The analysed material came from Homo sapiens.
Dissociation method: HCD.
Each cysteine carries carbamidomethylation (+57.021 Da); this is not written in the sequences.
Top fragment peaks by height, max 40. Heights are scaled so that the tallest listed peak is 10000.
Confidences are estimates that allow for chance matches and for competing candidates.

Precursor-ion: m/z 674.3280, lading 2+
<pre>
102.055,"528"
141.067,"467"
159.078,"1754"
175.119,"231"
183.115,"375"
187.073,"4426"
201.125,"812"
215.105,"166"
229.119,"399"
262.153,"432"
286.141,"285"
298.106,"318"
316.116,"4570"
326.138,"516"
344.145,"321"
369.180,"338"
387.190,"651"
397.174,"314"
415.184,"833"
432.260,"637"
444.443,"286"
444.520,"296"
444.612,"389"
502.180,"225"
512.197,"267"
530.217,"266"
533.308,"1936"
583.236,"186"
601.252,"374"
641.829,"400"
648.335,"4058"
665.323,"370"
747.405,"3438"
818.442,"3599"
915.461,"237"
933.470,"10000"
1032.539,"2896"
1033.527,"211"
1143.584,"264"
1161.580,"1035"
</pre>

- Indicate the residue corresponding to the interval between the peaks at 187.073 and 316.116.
  The separation is 129.043, consistent with glutamate (E) at residue mass 129.043.

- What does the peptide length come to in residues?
  Peptide length = 13 residues.

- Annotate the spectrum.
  [(175.119, "y1"), (262.153, "y2"), (432.260, "y4"), (533.308, "y5"), (648.335, "y6"), (747.405, "y7"), (818.442, "y8"), (933.470, "y9"), (1032.539, "y10"), (1161.580, "y11"), (187.073, "b2"), (316.116, "b3"), (415.184, "b4"), (530.217, "b5"), (601.252, "b6"), (915.461, "y9-H2O"), (298.106, "b3-H2O"), (397.174, "b4-H2O"), (583.236, "b6-H2O"), (159.078, "a2"), (387.190, "a4"), (665.323, "parent-H2O(2+)"), (183.115, "int. IS-H2O"), (201.125, "int. IS"), (215.105, "int. VD"), (229.119, "int. EV"), (286.141, "int. VDA"), (326.138, "int. EVD-H2O"), (344.145, "int. EVD"), (102.055, "imm. E")]

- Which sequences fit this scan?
  GEEVDAVDTGISR [near certain, 99%]